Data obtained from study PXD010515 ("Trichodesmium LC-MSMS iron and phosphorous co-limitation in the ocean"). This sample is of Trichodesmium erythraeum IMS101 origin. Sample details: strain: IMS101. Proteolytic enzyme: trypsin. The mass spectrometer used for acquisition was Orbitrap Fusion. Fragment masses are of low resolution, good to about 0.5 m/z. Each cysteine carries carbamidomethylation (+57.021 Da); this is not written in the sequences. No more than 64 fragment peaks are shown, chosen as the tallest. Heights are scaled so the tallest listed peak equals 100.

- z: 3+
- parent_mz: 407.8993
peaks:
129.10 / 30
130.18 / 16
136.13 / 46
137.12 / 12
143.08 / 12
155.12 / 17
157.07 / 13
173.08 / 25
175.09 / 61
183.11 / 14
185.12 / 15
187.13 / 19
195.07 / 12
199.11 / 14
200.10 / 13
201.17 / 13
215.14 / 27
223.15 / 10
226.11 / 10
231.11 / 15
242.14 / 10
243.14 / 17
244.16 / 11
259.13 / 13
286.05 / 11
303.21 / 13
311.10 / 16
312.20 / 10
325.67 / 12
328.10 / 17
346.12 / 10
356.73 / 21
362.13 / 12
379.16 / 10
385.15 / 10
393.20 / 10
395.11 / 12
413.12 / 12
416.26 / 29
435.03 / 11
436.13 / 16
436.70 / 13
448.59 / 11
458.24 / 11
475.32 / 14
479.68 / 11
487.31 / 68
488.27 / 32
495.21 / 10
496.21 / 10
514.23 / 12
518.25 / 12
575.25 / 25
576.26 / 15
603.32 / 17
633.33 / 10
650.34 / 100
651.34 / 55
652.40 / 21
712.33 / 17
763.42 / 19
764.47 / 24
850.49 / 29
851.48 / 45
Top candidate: LEESIYALKR
Estimated confidence: 99%
Modifications: none
Calculated mass: 1220.6765 Da
Precursor error: -0.3 ppm
Share of listed intensity explained: 39%
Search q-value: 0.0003
Protein match: Tetratricopeptide TPR_2 (Tery_5036, Q10UX7)
Observed mass: 1220.676 Da
Order not shown by the fragments: L1-E2
Peak identities: y1 at 175.09, y2 at 303.21, y3 at 416.26, y4 at 487.31, y5 at 650.34, y5++ at 325.67, y6 at 763.42, y7 at 850.49, b2 at 243.14, y1-H2O at 157.07, a2 at 215.14, immonium Y at 136.13, y5 M+1 at 651.34